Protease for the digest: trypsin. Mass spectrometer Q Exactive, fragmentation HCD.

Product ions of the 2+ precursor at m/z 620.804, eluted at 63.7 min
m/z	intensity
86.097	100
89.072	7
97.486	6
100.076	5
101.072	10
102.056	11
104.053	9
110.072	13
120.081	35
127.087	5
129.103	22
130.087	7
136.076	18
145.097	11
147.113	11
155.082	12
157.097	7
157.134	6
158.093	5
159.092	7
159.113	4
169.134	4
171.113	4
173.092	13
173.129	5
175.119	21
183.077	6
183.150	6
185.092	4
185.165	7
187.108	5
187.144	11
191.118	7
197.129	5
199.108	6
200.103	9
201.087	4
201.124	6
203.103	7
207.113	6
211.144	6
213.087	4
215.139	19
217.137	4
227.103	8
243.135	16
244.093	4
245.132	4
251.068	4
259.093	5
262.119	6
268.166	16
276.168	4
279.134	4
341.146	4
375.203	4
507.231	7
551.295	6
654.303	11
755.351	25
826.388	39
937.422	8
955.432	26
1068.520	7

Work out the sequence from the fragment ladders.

A neutral mass of 1239.593 Da follows from the precursor at m/z 620.804 with charge 2+.

y series from the C-terminal end, starting value H2O + H+ (19.018):
y1 175.119: +156.101 = R
y2 276.168: +101.049 = T
y4 551.295: +275.127 = possibly F + Q, or K + M(+15.99)
y5 654.303: +103.008 = C
y6 755.351: +101.048 = T
y7 826.388: +71.037 = A
y8 955.432: +129.044 = E
y9 1068.520: +113.088 = L/I
From the final y ion to the full peptide (MH+): 172.08 = possibly A + T

Putting the steps together: (172.08 Da)LEATC(275.127 Da)TR. This is not a full sequence. Each L may be isoleucine.

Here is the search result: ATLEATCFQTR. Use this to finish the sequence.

172.08 = AT (calculated 172.085)
275.127 = FQ (calculated 275.127)
The whole peptide comes to 1239.592 Da, against 1239.593 measured.

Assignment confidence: high, 99%
Marked peaks: 86.097 (immonium L/I), 101.072 (immonium Q), 102.056 (immonium E), 120.081 (immonium F), 145.097 (a2), 155.082 (b2-H2O), 158.093 (y1-NH3), 173.092 (b2), 175.119 (y1), 183.077 (internal-EA-H2O), 187.144 (internal-TL-CO), 197.129 (internal-TL-H2O), 201.087 (internal-EA), 215.139 (internal-TL), 243.135 (internal-LE), 268.166 (b3-H2O), 276.168 (y2), 551.295 (y4), 654.303 (y5), 755.351 (y6), 826.388 (y7), 937.422 (y8-H2O), 955.432 (y8), 1068.520 (y9)